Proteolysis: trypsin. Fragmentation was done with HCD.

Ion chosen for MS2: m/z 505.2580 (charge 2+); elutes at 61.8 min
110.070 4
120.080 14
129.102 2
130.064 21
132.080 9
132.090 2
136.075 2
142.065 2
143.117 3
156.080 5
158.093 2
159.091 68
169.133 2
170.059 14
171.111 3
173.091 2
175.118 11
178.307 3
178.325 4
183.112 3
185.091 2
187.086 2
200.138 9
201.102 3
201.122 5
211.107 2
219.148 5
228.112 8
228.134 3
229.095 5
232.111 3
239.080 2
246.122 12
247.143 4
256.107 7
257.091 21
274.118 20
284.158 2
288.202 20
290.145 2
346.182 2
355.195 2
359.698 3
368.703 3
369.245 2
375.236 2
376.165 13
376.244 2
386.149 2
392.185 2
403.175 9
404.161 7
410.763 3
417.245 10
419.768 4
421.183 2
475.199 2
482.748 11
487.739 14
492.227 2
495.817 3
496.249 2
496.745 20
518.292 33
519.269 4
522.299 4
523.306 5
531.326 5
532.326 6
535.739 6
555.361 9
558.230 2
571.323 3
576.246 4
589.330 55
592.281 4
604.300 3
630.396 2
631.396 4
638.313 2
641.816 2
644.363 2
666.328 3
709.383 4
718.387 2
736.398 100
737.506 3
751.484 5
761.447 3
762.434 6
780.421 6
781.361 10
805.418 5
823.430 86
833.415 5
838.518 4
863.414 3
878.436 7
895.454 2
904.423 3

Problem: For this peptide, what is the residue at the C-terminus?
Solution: The residue is arginine (R).

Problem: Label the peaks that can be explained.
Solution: 175.118 -> y1 +R, 288.202 -> y2 +L, 417.245 -> y3 +E, 518.292 -> y4 +T, 589.330 -> y5 +A, 736.398 -> y6 +F, 368.703 -> y6^2, 823.430 -> y7 +S, 274.118 -> b2 +WS, 421.183 -> b3 +F, 492.227 -> b4 +A, 158.093 -> y1-NH3, 571.323 -> y5-H2O, 718.387 -> y6-H2O, 359.698 -> y6-H2O^2, 805.418 -> y7-H2O, 256.107 -> b2-H2O, 403.175 -> b3-H2O, 246.122 -> a2, 496.249 -> p-H2O^2, 496.745 -> p-NH3^2, 173.091 -> AT internal, 120.080 -> imm F, 159.091 -> imm W

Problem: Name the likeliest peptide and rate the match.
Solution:
  WSFATELR, almost certain

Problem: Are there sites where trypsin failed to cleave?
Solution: Zero missed sites.